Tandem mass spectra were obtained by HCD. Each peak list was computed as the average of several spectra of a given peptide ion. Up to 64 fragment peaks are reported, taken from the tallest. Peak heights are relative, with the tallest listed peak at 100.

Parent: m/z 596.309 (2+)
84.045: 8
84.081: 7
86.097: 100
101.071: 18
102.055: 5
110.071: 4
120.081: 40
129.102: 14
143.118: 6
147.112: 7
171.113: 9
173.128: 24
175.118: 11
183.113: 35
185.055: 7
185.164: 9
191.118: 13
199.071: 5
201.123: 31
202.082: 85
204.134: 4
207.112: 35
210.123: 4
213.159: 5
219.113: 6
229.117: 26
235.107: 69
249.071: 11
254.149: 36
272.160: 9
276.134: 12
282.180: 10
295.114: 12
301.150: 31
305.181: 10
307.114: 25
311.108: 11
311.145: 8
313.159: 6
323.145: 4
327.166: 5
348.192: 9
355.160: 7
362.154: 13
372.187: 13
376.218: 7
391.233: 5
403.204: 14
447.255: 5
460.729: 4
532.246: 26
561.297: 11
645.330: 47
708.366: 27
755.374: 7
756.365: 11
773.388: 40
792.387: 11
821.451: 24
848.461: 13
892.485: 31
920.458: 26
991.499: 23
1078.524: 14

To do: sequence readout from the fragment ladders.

With a charge of 2+, the precursor at m/z 596.309 amounts to 1190.603 Da as a neutral molecule.

y ladder as read from the C-terminus, with water plus a proton (19.018) as the base:
y1 175.118: +156.100 = R
y3 403.204: +228.086 = a gap, perhaps M + P, or N + N
y4 532.246: +129.042 = E
y5 645.330: +113.084 = L/I
y6 773.388: +128.058 = Q
y7 920.458: +147.070 = F
y8 991.499: +71.041 = A
y9 1078.524: +87.025 = S
Remainder from the last y ion to MH+: 113.09 = L/I

b ladder, read from the N-terminal end, beginning with a proton (1.007):
b2 201.123: +200.116 = a gap, perhaps L/I + S, or T + V
b3 272.160: +71.037 = A

Partial sequence: LSAFQLE(228.086 Da)R. Read L as L or I.

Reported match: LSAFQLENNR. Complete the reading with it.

228.086 Da is NN, whose residues add up to 228.086.
Total: 1190.604 Da calculated, 1190.603 Da from the precursor.

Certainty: high
Fragment annotation: 175.12 y1, 403.20 y3, 532.25 y4, 645.33 y5, 773.39 y6, 920.46 y7, 460.73 y7^2+, 991.50 y8, 1078.52 y9, 201.12 b2, 272.16 b3, 755.37 y6-18, 756.37 y6-17, 183.11 b2-18, 254.15 b3-18, 173.13 a2, 191.12 int. AF-28, 219.11 int. AF, 276.13 int. FQ, 84.05 imm. E-18, 86.10 imm. L/I, 101.07 imm. Q, 102.06 imm. E, 120.08 imm. F